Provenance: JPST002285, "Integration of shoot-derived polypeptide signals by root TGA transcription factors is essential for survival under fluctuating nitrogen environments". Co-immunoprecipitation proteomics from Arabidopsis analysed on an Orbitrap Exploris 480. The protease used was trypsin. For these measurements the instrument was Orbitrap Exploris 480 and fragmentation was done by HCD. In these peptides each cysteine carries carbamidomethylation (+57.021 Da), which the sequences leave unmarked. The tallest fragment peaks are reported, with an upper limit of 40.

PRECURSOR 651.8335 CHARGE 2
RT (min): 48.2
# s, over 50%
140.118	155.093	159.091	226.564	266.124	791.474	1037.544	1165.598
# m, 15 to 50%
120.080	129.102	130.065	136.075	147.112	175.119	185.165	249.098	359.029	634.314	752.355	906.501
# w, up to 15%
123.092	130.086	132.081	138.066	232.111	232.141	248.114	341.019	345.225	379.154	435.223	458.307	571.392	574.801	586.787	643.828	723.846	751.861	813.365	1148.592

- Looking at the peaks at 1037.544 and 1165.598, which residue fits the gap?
  Peak-to-peak difference 128.054; matches glutamine (Q), residue mass 128.059.

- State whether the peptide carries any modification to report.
  No, there is none to report.

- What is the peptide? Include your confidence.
  HQMDGYLLLGR - 0.99

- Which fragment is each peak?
  136.075 (imm(Y)); 175.119 (y1); 232.141 (y2); 248.114 (b2-H2O); 249.098 (b2-NH3); 266.124 (b2); 345.225 (y3); 379.154 (b3-H2O); 458.307 (y4); 571.392 (y5); 791.474 (y7); 906.501 (y8); 1037.544 (y9); 1148.592 (y10-NH3); 1165.598 (y10)

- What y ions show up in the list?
  y1, y2, y3, y4, y5, y7, y8, y9 and y10.

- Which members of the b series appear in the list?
  b2.